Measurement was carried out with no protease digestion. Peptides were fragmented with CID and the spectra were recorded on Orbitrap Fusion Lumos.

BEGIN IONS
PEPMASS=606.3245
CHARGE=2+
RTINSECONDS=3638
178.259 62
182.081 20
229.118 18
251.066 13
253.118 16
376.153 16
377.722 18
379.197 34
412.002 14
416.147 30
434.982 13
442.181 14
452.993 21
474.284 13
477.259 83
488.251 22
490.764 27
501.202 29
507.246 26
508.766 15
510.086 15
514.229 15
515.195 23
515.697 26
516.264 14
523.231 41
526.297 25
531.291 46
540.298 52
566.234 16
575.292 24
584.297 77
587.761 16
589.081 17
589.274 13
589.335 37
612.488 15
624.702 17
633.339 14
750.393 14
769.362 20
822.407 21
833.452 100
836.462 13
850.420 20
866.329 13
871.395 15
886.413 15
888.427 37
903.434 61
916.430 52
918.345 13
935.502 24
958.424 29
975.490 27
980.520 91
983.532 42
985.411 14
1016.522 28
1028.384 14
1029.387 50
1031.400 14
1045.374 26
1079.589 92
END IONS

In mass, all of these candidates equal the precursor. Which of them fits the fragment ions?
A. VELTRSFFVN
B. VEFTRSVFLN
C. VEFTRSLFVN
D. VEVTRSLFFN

VEFTRSLFVN (C). Count the b and y ions that match: 8 for A, 6 for B, 10 for C and 4 for D.

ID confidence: secure
Marked peaks:
- 379.197: y(3)
- 836.462: y(7)
- 983.532: y(8)
- 229.118: b(2)
- 633.339: b(5)
- 833.452: b(7)
- 980.520: b(8)
- 490.764: b(8)^2
- 1079.589: b(9)
- 540.298: b(9)^2
- 531.291: b(9)-18^2